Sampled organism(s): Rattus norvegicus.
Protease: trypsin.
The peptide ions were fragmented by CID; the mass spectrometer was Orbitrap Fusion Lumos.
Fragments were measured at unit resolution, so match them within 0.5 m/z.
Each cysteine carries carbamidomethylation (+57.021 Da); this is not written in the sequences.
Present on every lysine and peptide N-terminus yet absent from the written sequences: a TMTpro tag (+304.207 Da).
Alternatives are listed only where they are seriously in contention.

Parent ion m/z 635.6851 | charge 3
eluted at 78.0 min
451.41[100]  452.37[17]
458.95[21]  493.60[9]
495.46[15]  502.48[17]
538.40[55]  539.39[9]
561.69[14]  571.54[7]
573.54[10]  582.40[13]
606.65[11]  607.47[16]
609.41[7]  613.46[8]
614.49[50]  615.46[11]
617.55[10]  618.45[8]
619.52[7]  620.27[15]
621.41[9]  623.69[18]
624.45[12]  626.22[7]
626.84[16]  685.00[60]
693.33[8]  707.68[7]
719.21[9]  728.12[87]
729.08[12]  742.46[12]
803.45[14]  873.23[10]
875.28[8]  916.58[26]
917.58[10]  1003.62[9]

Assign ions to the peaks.
451.41 = y1 | 452.37 = y1 iso1 | 458.95 = b6(2+) | 495.46 = y5(2+) | 502.48 = b7(2+) | 573.54 = b8-18(2+) | 582.40 = b8(2+) | 609.41 = y7(2+) | 614.49 = y2 | 615.46 = y2 iso1 | 617.55 = b3 | 728.12 = b10(2+) | 742.46 = y3 | 803.45 = b5 | 916.58 = b6 | 917.58 = b6 iso1 | 1003.62 = b7

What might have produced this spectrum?
1. VVNADISCQYK (prob. 0.99)

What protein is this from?
Peptidylglycine alpha-amidating monooxygenase (Pam, P14925), residues 220 to 230.

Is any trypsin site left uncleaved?
No, none.

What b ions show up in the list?
b3, b5, b6, b7, b8 and b10.